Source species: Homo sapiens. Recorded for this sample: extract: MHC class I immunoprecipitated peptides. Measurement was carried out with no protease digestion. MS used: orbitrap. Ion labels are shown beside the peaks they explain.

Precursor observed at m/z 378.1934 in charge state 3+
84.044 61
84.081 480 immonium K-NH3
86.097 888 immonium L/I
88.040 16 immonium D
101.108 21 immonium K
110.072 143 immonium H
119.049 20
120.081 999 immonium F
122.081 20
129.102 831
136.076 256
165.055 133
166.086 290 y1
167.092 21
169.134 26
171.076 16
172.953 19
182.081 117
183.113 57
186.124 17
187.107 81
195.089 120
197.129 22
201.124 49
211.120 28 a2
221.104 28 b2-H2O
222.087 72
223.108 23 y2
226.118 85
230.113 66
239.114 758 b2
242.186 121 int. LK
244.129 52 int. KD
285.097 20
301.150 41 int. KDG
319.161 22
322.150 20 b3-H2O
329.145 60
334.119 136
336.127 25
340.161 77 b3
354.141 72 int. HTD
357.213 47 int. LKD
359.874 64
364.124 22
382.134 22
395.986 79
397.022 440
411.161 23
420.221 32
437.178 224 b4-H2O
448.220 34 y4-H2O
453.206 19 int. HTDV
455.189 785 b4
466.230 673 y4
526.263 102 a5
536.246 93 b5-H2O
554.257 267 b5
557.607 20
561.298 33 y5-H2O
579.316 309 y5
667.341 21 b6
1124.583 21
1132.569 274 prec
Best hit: THTDVLKDGF
Conf.: secure
Monoisotopic mass: 1131.5560 Da
Precursor mass error: +2.1 ppm
Matched intensity: 69%
Bond coverage: 7 of 9
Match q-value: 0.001
Protein: Nucleolar protein 6 (NOL6, Q9H6R4)
Organism: Homo sapiens